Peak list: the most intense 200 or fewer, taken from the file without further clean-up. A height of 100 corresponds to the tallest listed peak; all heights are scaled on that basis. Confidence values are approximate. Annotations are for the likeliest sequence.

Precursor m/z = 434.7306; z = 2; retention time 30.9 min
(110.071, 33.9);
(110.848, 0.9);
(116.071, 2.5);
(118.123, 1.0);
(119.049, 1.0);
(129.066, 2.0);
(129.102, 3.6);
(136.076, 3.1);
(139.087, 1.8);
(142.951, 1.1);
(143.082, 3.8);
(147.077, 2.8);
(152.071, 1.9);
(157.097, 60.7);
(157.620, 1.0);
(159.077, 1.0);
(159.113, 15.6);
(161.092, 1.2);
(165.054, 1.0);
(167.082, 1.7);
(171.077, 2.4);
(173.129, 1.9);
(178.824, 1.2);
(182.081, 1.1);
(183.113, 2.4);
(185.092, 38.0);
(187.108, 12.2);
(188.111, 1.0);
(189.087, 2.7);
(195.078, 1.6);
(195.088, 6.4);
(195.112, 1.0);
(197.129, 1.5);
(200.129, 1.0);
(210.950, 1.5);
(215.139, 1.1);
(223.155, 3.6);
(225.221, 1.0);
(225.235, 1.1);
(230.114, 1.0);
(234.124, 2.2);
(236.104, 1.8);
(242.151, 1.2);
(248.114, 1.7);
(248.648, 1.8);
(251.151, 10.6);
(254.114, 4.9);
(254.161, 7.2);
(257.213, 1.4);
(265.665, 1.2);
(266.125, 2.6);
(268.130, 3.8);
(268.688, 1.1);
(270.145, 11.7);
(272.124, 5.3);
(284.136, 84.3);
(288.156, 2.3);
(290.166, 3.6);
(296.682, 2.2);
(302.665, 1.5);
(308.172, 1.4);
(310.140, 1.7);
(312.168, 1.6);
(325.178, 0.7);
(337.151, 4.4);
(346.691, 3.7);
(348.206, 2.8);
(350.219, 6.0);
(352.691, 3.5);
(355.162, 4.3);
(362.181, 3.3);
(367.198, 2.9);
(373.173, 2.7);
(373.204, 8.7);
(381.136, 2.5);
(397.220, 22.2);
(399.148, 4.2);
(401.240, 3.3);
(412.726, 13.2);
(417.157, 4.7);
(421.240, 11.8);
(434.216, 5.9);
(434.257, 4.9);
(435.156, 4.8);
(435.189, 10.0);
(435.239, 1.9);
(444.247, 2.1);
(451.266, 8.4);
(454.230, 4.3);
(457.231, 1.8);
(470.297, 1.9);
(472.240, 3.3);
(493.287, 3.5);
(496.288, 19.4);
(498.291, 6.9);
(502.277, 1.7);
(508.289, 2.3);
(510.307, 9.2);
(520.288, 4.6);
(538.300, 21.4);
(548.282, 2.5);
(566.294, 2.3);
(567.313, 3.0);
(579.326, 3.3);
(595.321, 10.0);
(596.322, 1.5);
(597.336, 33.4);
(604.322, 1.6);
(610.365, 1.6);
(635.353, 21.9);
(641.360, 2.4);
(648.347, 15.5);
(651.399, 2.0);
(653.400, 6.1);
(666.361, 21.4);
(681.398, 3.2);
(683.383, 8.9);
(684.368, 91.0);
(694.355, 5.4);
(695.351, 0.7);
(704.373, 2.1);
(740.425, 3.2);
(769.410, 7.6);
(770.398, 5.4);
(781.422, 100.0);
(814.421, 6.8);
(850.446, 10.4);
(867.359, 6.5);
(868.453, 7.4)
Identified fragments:
- 147.077: y2 +GA
- 284.136: y3 +H
- 397.220: y4 +I
- 496.288: y5 +V
- 248.648: y5²⁺
- 597.336: y6 +T
- 684.368: y7 +S
- 781.422: y8 +P
- 185.092: b2 +SP
- 272.124: b3 +S
- 373.173: b4 +T
- 472.240: b5 +V
- 129.066: y2-H2O
- 266.125: y3-H2O
- 579.326: y6-H2O
- 290.166: y6-H2O²⁺
- 666.361: y7-H2O
- 167.082: b2-H2O
- 254.114: b3-H2O
- 355.162: b4-H2O
- 454.230: b5-H2O
- 567.313: b6-H2O
- 704.373: b7-H2O
- 352.691: b7-H2O²⁺
- 157.097: a2
- 444.247: a5
- 868.453: p
- 161.092: ST-CO internal
- 171.077: ST-H2O internal
- 189.087: ST internal
- 195.088: HG internal
- 223.155: IH-CO internal
- 251.151: IH internal
- 270.145: STV-H2O internal
- 288.156: STV internal
- 308.172: IHG internal
- 350.219: VIH internal
- 401.240: STVI internal
- 451.266: TVIH internal
- 498.291: PSTVI internal
- 635.353: PSTVIH internal
- 110.071: imm H
Leading candidate: SPSTVIHGA
Estimated confidence: firm, 99%
Precursor mass error: +1.9 ppm
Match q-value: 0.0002
From protein: MAP kinase-activating death domain protein (MADD, Q8WXG6)
Protein positions: 709-717

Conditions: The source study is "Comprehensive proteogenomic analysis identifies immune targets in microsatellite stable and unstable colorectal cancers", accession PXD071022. The sample comes from Homo sapiens. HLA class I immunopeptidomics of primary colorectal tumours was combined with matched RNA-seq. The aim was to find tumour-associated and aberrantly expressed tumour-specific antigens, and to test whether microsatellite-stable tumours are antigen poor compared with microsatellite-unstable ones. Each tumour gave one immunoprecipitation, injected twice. Sample details: material: primary tumor tissue (large intestine); clinical group: mucinous adenocarcinoma; extract: HLA class I peptides (W6/32 immunoprecipitation). These are peptides measured without any protease digest. Data acquired on Orbitrap Ascend.